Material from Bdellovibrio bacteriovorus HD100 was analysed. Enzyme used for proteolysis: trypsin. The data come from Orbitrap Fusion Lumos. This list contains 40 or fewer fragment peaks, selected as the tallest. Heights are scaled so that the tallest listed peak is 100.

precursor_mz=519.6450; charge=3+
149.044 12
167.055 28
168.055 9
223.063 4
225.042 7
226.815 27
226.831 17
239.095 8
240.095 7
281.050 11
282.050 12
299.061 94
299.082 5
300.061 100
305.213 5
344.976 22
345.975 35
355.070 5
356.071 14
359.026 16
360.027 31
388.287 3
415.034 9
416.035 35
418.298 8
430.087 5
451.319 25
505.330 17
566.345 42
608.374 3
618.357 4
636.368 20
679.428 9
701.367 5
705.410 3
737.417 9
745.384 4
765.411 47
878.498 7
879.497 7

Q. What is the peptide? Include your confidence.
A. (tmtpro)-LSMELLDK(tmtpro) - high, 99%

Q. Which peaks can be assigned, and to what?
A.
451.32 → y1
566.35 → y2
679.43 → y3
418.30 → b1
505.33 → b2
636.37 → b3
765.41 → b4
878.50 → b5
618.36 → b3-18
608.37 → a3
737.42 → a4
305.21 → intact tag
879.50 → b5 iso1